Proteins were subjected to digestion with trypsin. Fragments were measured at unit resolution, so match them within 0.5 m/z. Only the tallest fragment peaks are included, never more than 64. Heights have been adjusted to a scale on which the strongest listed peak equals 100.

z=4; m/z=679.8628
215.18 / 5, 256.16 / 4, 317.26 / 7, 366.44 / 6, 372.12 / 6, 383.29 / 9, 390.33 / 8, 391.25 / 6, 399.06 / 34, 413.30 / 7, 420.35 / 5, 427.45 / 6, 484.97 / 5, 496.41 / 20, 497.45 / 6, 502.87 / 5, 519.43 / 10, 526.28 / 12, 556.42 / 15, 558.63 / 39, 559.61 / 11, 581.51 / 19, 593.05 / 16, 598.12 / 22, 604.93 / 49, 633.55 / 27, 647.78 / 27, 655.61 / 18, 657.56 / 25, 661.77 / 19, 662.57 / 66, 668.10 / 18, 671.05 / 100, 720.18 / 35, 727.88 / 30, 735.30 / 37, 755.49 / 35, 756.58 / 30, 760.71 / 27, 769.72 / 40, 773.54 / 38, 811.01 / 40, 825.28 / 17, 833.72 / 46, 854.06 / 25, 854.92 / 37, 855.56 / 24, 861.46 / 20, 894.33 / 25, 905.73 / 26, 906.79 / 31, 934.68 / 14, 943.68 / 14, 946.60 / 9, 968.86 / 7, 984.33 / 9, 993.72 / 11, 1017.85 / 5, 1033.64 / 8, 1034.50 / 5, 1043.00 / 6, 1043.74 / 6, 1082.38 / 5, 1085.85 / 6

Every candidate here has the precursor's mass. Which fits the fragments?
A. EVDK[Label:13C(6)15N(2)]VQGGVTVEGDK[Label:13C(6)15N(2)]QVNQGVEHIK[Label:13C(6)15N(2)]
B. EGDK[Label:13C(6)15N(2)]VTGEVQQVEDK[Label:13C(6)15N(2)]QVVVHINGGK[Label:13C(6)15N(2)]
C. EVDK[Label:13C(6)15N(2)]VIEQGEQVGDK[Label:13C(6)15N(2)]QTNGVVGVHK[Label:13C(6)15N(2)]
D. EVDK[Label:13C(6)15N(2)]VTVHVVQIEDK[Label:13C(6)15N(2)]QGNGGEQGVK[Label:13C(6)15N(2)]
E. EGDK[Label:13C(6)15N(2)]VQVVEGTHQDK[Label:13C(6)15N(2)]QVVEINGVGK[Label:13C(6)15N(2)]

(B)

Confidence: 0.99
Marked peaks:
317.26	y(6)++
383.29	y(4)
496.41	y(5)
497.45	y(5) 13C
526.28	b(10)++
598.12	y(11)++
633.55	y(6)
655.61	y(12)++
662.57	b(18)+++
720.18	y(13)++
760.71	y(21)+++ or y(14)-H2O++
769.72	y(14)++
833.72	y(15)++
854.92	b(24)+++
894.33	b(16)++
934.68	b(17)-H2O++
943.68	b(17)++